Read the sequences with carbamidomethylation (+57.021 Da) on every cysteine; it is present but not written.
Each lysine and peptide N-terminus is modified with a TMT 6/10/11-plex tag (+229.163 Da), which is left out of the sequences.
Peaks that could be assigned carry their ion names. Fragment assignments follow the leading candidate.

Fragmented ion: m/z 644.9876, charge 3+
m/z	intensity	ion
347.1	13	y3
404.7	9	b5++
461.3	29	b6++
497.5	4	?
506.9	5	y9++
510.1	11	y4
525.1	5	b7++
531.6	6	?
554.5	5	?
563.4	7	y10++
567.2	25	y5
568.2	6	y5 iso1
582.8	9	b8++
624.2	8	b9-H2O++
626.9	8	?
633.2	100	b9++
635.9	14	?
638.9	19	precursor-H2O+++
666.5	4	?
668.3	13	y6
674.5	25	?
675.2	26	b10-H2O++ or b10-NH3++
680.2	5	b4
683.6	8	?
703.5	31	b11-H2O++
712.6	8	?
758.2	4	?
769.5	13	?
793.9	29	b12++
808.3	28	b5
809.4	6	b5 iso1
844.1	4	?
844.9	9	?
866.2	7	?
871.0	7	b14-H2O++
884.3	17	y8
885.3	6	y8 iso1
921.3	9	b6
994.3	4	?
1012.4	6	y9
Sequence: EASYQLQDTTGYTAR, 99%
Mods: only the fixed ones; Monoisotopic mass: 1931.9428 Da; Precursor mass error: -0.9 ppm; Intensity explained: 78%; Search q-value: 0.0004; From protein: IQ motif and SEC7 domain-containing protein 2 (Iqsec2, Q5DU25); Neutral mass: 1931.941 Da

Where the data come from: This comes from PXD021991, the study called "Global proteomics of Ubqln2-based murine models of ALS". Species in the dataset: Homo sapiens and Mus musculus. The peptides come from proteins digested with trypsin. The data were collected using CID fragmentation. MS2 resolution: low (0.5 m/z tolerance).